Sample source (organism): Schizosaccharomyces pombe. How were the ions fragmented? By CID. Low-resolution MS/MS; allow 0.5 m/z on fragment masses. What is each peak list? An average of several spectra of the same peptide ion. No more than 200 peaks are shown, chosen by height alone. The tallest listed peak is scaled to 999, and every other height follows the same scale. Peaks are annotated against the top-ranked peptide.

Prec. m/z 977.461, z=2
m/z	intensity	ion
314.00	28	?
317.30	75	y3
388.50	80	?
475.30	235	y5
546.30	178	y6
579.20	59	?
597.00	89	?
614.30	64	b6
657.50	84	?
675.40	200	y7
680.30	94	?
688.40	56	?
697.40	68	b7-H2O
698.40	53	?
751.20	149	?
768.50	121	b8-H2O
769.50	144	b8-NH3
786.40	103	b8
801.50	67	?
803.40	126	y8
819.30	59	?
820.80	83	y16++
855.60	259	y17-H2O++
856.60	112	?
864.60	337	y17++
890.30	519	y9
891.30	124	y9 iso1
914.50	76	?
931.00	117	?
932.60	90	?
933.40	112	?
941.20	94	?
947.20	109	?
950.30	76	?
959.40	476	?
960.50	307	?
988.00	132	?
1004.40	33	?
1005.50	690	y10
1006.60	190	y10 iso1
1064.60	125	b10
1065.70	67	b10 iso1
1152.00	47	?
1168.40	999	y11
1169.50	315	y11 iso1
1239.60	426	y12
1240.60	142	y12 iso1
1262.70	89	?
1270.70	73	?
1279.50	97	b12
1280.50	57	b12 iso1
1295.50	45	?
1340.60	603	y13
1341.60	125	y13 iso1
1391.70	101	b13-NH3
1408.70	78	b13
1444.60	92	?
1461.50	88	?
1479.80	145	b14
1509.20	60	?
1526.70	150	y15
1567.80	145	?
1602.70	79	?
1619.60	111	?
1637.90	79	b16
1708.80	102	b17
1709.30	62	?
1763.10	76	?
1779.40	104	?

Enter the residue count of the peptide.
Residues: 19.

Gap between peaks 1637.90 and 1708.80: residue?
Difference 70.90, in line with alanine (A) (residue mass 71.04).

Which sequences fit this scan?
1. LLSNGETAYDSQEASAAAR, probability 99%